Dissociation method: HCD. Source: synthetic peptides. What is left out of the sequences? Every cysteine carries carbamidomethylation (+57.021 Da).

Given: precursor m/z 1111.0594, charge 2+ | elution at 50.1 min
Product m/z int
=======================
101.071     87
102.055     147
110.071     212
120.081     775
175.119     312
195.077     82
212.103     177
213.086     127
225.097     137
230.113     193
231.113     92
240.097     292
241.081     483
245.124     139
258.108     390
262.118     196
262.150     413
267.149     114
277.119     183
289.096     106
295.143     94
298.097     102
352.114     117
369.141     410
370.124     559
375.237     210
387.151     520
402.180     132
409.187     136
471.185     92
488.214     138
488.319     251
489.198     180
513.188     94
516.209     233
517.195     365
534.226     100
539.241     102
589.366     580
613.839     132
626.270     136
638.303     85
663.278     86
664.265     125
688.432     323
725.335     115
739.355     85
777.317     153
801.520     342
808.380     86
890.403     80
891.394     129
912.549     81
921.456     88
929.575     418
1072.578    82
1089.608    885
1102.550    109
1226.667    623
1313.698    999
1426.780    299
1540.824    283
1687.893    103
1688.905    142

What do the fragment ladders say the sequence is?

Precursor m/z 1111.0594 at 2+ works out to 2220.104 Da neutral mass.

Starting from water plus a proton (19.018), the y series reads from the C-terminus:
y1 175.119: +156.101 = R
y2 262.150: +87.031 = S
y3 375.237: +113.087 = L/I
y4 488.319: +113.082 = L/I
y5 589.366: +101.047 = T
y6 688.432: +99.066 = V
y7 801.520: +113.088 = L/I
y8 929.575: +128.055 = Q
y9 1089.608: +160.033 = C(+57.02)
y10 1226.667: +137.059 = H
y11 1313.698: +87.031 = S
y12 1426.780: +113.082 = L/I
y13 1540.824: +114.044 = N
y14 1687.893: +147.069 = F
Subtract the last y ion from the whole peptide (MH+): 533.22 = a gap, not read here

The b series is read from the N-terminus and starts from a proton (1.007):
b2 258.108: +257.101 = a gap (could be A + W, or C(+57.02) + P, or E + Q, in either order)
b3 387.151: +129.043 = E

Joining the ladders at b 387.151 and y 1687.893: 147.07 = F

So far the sequence reads [257.101 Da]EFFNLSHCQLVTLLSR, with masses in place of the unread parts. Mass does not tell L from I, so L stands for either.

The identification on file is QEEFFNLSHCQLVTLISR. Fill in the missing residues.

QE weighs 257.101, for the gap of 257.101.
Whole peptide: calculated 2220.100 Da, measured 2220.104.

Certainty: high, 99%
Assignments:
y11: 1313.698
y9: 1089.608
immonium F: 120.081
y10: 1226.667
y5: 589.366
b3-NH3: 370.124
b3: 387.151
b2-NH3: 241.081
y8: 929.575
y2: 262.150
b3-H2O: 369.141
b2: 258.108
b4-NH3: 517.195
y7: 801.520
y6: 688.432
y1: 175.119
y12: 1426.780
b2-H2O: 240.097
y13: 1540.824
y4: 488.319
b4-H2O: 516.209
immonium H: 110.071
y3: 375.237
int(FN): 262.118
a2: 230.113
int(EF): 277.119
b6-H2O: 777.317
immonium E: 102.055
y14 M+1: 1688.905
y2-NH3: 245.124
int(SH): 225.097
int(FFN): 409.187
y10 2+: 613.839
int(CQL): 402.180
b7-NH3: 891.394
b5-NH3: 664.265
int(FF-CO): 267.149
precursor-NH3 2+: 1102.550
int(CQ): 289.096
y14: 1687.893
int(HCQL): 539.241
int(HC): 298.097
int(SHCQ): 513.188
int(FF): 295.143
a1: 101.071
b5-H2O: 663.278
y9-NH3: 1072.578
y8-NH3: 912.549
b7-H2O: 890.403